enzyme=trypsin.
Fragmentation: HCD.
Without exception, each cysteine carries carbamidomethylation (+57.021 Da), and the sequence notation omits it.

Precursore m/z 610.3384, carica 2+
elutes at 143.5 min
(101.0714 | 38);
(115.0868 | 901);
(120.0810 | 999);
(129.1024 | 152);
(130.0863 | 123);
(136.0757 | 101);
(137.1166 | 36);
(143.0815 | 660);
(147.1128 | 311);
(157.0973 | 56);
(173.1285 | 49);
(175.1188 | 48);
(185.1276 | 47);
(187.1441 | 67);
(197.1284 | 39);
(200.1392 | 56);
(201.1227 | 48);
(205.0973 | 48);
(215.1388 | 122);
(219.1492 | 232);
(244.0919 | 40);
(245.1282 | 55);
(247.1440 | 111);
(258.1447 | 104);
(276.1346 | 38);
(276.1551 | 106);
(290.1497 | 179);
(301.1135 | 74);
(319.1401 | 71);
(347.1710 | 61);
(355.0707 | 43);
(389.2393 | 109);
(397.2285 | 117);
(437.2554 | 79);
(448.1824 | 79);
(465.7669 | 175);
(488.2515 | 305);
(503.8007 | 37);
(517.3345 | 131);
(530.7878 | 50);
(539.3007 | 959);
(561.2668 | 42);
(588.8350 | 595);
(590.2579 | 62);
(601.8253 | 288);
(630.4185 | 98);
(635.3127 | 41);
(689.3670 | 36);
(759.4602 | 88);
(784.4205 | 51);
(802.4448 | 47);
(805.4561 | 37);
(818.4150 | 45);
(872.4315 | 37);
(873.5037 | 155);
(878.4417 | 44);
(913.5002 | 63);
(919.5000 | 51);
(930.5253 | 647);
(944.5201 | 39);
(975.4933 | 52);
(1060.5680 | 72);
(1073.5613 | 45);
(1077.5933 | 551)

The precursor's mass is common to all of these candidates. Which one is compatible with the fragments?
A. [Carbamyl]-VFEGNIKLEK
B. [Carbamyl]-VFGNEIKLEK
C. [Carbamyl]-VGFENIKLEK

B = [Carbamyl]-VFGNEIKLEK.

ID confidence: firm
Peaks accounted for: 115.0868 a(1), 120.0810 F immonium, 129.1024 y(1)-H2O, 130.0863 y(1)-NH3, 143.0815 b(1), 147.1128 y(1), 205.0973 internal FG, 244.0919 internal NE, 258.1447 y(2)-H2O, 276.1551 y(2), 290.1497 b(2), 301.1135 internal GNE, 319.1401 internal FGN, 347.1710 b(3), 389.2393 y(3), 437.2554 y(7) 2+, 448.1824 internal FGNE, 465.7669 y(8) 2+, 517.3345 y(4), 530.7878 y(9)-NH3 2+, 539.3007 y(9) 2+, 590.2579 b(5), 601.8253 p-NH3 2+, 630.4185 y(5), 759.4602 y(6), 873.5037 y(7), 913.5002 y(8)-NH3, 930.5253 y(8), 944.5201 b(8), 1060.5680 y(9)-NH3, 1073.5613 b(9), 1077.5933 y(9)